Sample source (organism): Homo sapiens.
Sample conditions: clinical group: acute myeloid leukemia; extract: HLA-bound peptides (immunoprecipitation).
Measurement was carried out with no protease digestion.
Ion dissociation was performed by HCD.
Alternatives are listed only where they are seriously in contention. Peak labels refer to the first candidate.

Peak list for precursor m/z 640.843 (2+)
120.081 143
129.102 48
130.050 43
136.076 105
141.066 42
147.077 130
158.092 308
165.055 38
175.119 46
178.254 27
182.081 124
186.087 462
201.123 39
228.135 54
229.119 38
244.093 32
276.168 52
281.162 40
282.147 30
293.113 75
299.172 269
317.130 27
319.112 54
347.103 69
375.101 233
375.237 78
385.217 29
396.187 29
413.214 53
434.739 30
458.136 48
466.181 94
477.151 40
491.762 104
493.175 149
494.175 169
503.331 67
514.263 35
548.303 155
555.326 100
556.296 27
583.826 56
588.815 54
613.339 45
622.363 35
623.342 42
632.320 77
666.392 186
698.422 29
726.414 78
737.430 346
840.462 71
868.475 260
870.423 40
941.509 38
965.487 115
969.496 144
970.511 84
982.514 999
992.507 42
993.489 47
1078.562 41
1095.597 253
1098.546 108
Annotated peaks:
175.119 y1
276.168 y2
375.237 y3
503.331 y4
666.392 y5
737.430 y6
868.475 y7
434.739 y7(2+)
982.514 y8
491.762 y8(2+)
1095.597 y9
548.303 y9(2+)
583.826 y10(2+)
186.087 b2
299.172 b3
413.214 b4
965.487 y8-NH3
1078.562 y9-NH3
281.162 b3-H2O
282.147 b3-NH3
396.187 b4-NH3
158.092 a2
385.217 a4
201.123 internal VT
228.135 internal IN
317.130 internal NMA
136.076 imm. Y
Peptide: NAINMAYKVTR, 99%
PTMs: none
Elemental formula: C55H93N17O16S
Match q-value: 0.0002
Organism: Homo sapiens